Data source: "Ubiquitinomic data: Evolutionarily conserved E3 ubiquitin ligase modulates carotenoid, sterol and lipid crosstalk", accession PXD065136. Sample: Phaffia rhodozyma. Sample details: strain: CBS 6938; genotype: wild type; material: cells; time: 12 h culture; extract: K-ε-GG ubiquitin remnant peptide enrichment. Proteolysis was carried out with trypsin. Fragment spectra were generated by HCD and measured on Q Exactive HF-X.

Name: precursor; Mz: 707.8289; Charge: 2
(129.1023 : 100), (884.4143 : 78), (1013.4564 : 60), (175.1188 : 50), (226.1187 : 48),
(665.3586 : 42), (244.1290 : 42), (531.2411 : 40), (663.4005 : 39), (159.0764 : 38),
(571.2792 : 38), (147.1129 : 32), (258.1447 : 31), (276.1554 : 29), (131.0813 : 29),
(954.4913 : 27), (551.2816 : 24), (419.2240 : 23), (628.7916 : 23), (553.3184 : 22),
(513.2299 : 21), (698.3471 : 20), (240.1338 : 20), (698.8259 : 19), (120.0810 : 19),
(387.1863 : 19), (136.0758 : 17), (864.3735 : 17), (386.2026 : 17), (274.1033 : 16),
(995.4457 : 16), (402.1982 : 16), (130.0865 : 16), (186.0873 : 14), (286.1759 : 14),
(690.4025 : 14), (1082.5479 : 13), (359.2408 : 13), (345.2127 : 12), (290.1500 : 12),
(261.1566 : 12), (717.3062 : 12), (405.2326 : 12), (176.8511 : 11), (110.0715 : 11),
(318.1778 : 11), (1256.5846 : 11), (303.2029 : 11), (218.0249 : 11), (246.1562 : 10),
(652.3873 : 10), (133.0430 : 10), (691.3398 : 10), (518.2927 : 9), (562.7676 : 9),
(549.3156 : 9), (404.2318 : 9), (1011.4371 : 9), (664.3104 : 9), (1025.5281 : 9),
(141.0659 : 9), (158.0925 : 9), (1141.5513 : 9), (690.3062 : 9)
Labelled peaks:
m/z 147.1129: y1
m/z 276.1554: y2
m/z 551.2816: y4
m/z 698.3471: y5
m/z 884.4143: y7
m/z 1013.4564: y8
m/z 1141.5513: y9
m/z 571.2792: y9^2
m/z 1256.5846: y10
m/z 628.7916: y10^2
m/z 664.3104: y11^2
m/z 159.0764: b2
m/z 274.1033: b3
m/z 402.1982: b4
m/z 531.2411: b5
m/z 717.3062: b7
m/z 864.3735: b8
m/z 1011.4371: b9
m/z 129.1023: y1-H2O
m/z 130.0865: y1-NH3
m/z 258.1447: y2-H2O
m/z 386.2026: y3-H2O
m/z 387.1863: y3-NH3
m/z 995.4457: y8-H2O
m/z 562.7676: y9-NH3^2
m/z 141.0659: b2-H2O
m/z 513.2299: b5-H2O
m/z 131.0813: a2
m/z 698.8259: p-H2O^2
m/z 244.1290: internal DK
m/z 120.0810: immonium F
Assignment: SADKEGEFFQEK (0.99)
PTMs: none
Monoisotopic mass: 1413.6412 Da
Precursor mass error: +1.4 ppm
Share of listed intensity explained: 60%
Bond coverage: 10 of 11
Protein's organism: Phaffia rhodozyma
Precursor neutral mass: 1413.643 Da